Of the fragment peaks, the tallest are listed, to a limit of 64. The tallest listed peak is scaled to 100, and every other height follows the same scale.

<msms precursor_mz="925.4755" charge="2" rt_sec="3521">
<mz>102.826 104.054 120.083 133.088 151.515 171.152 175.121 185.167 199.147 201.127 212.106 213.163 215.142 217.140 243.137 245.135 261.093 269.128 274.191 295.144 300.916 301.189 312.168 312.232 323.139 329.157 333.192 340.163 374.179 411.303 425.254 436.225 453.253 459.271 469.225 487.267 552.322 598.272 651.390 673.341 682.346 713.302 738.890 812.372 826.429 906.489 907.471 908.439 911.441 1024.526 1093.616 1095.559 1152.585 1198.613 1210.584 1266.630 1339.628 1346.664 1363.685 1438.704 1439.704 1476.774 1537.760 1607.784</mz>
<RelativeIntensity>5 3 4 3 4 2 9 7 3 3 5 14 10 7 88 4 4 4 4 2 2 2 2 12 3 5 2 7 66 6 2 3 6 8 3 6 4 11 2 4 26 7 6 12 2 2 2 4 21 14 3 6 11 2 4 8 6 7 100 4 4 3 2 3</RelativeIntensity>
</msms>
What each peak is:
- y1, 175.121
- y3, 469.225
- y4, 598.272
- y5, 713.302
- y6, 812.372
- y7, 911.441
- y8, 1024.526
- y9, 1095.559
- y10, 1152.585
- y11, 1266.630
- y12, 1363.685
- y12++, 682.346
- y13, 1476.774
- y13++, 738.890
- b2, 243.137
- b3, 374.179
- b4, 487.267
- b8, 826.429
- y12-NH3, 1346.664
- y12-H2O++, 673.341
- a2, 215.142
- a4, 459.271
- VV-CO internal, 171.152
- VV internal, 199.147
- PN internal, 212.106
- ML-CO internal, 217.140
- ML internal, 245.135
- EM internal, 261.093
- PNG internal, 269.128
- PNGAI internal, 453.253
- PNGAIV internal, 552.322
- imm. M, 104.054
Assignment: IEMLPNGAIVVDEYMR
Posterior probability: 99%
Calculated monoisotopic mass: 1848.9114 Da
Explained intensity: 79%
Probable co-eluting peptide: VLVVVEDTNDFATLSAR [z=2] - b2 213.163, b3 312.232, y3 333.192, b4 411.303, y11 1210.584, y12 1339.628, y13 1438.704, y14 1537.760

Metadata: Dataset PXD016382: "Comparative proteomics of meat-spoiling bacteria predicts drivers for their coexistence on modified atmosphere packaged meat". Sample details: material: bacterial cells; medium: meat simulation medium; time: exponential growth phase. Enzymatic digestion was performed using trypsin. Fragmentation: HCD; instrument: Q Exactive HF-X.